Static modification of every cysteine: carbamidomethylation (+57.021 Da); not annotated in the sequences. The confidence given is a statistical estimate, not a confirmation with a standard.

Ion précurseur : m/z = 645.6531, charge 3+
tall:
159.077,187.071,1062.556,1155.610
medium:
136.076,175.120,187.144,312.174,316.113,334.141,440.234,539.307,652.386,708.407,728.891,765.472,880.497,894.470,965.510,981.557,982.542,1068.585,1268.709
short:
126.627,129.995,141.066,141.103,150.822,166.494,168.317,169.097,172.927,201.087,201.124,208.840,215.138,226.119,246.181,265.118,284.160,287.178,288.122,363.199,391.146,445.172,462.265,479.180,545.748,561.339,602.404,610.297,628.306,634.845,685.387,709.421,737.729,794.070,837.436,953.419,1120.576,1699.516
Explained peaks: 175.120 -> y1 +R, 312.174 -> y2 +H, 440.234 -> y3 +Q, 539.307 -> y4 +V, 652.386 -> y5 +I, 765.472 -> y6 +L, 880.497 -> y7 +D, 981.557 -> y8 +T, 1068.585 -> y9 +S, 1155.610 -> y10 +S, 1268.709 -> y11 +I, 634.845 -> y11 2+, 685.387 -> y12 2+ +T, 728.891 -> y13 2+ +S, 187.071 -> b2 +DA, 316.113 -> b3 +E, 479.180 -> b4 +Y, 159.077 -> a2, 288.122 -> a3, 187.144 -> int(TI-CO), 201.087 -> int(AE), 201.124 -> int(IS), 215.138 -> int(TI), 391.146 -> int(SSTD), 136.076 -> imm. Y
Proposed sequence: DAEYSTISSTDLIVQHR (99%)
Elemental formula: C82H131N23O31
Calculated mass: 1933.9381 Da
Precursor error: -0.3 ppm
Share of listed intensity explained: 68%
Bonds covered: 15 of 16
Source protein: Inner nuclear membrane protein Man1-like (LOC113500863, A0A7E5WA50)
Protein positions: 482-498
Order not shown by the fragments: D1-A2

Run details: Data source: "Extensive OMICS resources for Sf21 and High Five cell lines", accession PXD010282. Species in the dataset: Spodoptera frugiperda and Trichoplusia ni. Proteins were proteolysed with trypsin. Fragment m/z values are singly charged equivalents where a charge could be assigned, and as recorded otherwise.